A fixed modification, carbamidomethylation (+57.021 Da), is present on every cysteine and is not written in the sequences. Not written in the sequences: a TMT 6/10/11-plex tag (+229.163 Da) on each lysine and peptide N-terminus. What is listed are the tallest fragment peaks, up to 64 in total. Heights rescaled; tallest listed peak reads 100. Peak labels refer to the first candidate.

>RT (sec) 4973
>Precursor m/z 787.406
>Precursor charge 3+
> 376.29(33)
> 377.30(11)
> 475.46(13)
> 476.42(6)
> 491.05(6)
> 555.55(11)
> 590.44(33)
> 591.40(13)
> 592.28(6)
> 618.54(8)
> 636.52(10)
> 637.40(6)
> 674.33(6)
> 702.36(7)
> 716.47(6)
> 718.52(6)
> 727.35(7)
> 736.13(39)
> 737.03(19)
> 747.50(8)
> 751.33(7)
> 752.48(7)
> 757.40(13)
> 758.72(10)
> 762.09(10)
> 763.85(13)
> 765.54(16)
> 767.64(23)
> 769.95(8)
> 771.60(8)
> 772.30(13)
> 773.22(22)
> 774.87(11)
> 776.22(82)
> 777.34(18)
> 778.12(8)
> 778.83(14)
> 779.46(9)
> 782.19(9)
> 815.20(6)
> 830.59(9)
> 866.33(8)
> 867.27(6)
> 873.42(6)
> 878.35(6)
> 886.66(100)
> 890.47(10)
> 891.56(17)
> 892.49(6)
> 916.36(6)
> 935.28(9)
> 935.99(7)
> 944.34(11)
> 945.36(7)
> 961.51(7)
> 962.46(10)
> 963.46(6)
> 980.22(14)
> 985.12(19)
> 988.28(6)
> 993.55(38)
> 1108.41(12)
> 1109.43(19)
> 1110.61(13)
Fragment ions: [(376.29, "y1"), (475.46, "y2"), (590.44, "y3"), (776.22, "y4"), (890.47, "y5"), (866.33, "b5"), (1108.41, "b7"), (636.52, "b8++"), (736.13, "b10++"), (873.42, "y5-NH3"), (702.36, "b4-NH3"), (962.46, "b6-NH3"), (377.30, "y1 isotope"), (591.40, "y3 isotope"), (777.34, "y4 isotope"), (867.27, "b5 isotope"), (963.46, "b6-NH3 isotope")]
Peptide matches:
1. MTQEFLEYQANWDVK (almost certain)
Formula: C102[13C]8H164N22[15N]2O31S
Intensity explained: 35%
Source protein: Epididymis-specific alpha-mannosidase (Man2b2, O54782)
Species: Mus musculus
Observed mass: 2359.196 Da

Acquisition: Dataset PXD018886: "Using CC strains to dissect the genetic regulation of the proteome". The sample derives from Mus musculus. Liver proteomes from male and female mice of 58 Collaborative Cross inbred strains were profiled to study genetic and sex regulation of protein abundance and map protein QTLs. Samples were multiplexed in twelve TMT11plex sets with a pooled reference channel, each fractionated before LC-MS/MS. Protein cleavage by trypsin. Recorded with CID fragmentation (instrument: Orbitrap Fusion Lumos). Expect fragment mass errors of up to 0.5 m/z.